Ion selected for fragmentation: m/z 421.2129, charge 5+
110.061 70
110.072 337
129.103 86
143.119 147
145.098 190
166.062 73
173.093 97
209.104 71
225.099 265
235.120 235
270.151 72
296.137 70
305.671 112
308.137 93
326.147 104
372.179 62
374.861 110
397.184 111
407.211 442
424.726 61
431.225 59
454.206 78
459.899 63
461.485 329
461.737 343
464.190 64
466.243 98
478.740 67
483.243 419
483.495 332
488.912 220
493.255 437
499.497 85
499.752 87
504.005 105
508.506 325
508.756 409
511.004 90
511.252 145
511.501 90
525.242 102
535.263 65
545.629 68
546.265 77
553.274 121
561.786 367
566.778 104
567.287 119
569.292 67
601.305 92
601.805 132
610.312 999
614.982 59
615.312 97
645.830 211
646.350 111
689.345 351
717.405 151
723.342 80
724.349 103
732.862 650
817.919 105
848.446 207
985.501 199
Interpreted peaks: 110.072 (Imm-H) | 129.103 (y1-H2O) | 145.098 (a2) | 173.093 (b2) | 209.104 (int. HA) | 225.099 (int. SH) | 235.120 (int. PH) | 296.137 (int. SHA) | 308.137 (int. TSH-H2O) | 326.147 (int. TSH) | 372.179 (int. PHH) | 374.861 (y9^3) | 397.184 (b4) | 407.211 (y10^3) | 424.726 (y7^2) | 459.899 (y12^3) | 488.912 (y13^3) | 493.255 (y8^2) | 525.242 (b6) | 553.274 (y9-NH3^2) | 561.786 (y9^2) | 569.292 (y16^3) | 601.305 (y10-H2O^2) | 601.805 (y10-NH3^2) | 610.312 (y10^2) | 614.982 (y17^3) | 615.312 (y17^3 13C) | 645.830 (y11^2) | 689.345 (y12^2) | 717.405 (y6) | 724.349 (y13-NH3^2) | 732.862 (y13^2) | 817.919 (y15^2) | 848.446 (y7) | 985.501 (y8)
Match: ATSHAGLSSAPHHMAQRSQK
Confidence: high, 99%
Modifications: none | Calculated monoisotopic mass: 2101.0236 Da | Precursor error: +2.2 ppm | Protein's organism: Homo sapiens | Precursor neutral mass: 2101.028 Da | Order not fixed by the main ion series: A1-T2, A15-K20

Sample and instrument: The sample material stems from Homo sapiens. The enzyme used for digestion was trypsin. Frag. method: HCD.